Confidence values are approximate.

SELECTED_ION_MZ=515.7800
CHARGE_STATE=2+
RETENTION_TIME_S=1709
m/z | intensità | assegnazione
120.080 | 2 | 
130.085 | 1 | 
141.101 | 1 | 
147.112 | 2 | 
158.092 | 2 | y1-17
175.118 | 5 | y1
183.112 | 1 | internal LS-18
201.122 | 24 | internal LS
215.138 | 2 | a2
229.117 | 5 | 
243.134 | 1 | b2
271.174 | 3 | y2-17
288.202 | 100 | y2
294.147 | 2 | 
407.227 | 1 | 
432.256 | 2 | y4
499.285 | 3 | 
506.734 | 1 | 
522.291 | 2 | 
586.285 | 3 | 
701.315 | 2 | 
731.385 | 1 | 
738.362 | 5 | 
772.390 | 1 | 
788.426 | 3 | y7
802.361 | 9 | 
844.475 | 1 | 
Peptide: LEENLSGLR - 95%
PTMs: none; Error: -0.0 ppm; Backbone bonds with an ion: 4 of 8; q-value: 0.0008; Observed mass: 1029.545 Da

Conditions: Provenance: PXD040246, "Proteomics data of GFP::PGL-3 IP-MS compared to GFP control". Sample origin: Caenorhabditis elegans. Experimental condition: material: embryos; treatment: heat stress (26 °C); extract: GFP-Trap immunoprecipitation. Protease used: trypsin. Acquisition details: instrument Orbitrap Exploris 480, fragmentation HCD.